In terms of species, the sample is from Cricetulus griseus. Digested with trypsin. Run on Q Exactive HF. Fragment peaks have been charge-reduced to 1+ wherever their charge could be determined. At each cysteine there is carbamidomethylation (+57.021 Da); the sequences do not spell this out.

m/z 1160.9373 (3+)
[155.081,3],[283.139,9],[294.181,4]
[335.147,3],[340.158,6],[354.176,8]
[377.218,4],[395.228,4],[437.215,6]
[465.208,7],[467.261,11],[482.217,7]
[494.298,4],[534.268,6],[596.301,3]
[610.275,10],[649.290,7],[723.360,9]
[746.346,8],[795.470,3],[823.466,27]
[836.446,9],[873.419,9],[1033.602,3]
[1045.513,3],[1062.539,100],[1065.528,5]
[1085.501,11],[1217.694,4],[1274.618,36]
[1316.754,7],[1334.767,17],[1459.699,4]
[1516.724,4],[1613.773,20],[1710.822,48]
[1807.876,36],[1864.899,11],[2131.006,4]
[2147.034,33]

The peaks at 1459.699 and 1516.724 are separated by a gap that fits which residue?
Taking the difference yields 57.025, in agreement with glycine (G), residue mass 57.021.

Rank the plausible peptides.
{"KVEPGQAIPLTTVPGQGPPPGGQPDPELLQFCR": "secure"}

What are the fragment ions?
y(2) (335.147) | y(3) (482.217) | y(4) (610.275) | y(5) (723.360) | y(6) (836.446) | y(8) (1062.539) | y(10) (1274.618) | y(12) (1459.699) | y(13) (1516.724) | y(14) (1613.773) | y(15) (1710.822) | y(16) (1807.876) | y(17) (1864.899) | y(20) (2147.034) | b(8) (823.466) | b(10) (1033.602) | b(13) (1334.767) | y(8)-NH3 (1045.513) | b(12)-H2O (1217.694) | b(13)-H2O (1316.754) | a(8) (795.470) | int. PG (155.081) | int. PGQ (283.139) | int. PGQG (340.158) | int. PGQA (354.176) | int. PGQGP (437.215) | int. PGQAI (467.261) | int. PGQGPP (534.268)

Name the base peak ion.
Ion: y(8). m/z: 1062.539. Corresponds to the last 8 residues (PELLQFCR), charge 1+.

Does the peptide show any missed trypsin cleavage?
Yes, 1: after K1.

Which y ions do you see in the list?
y2, y3, y4, y5, y6, y8, y10, y12, y13, y14, y15, y16, y17 and y20.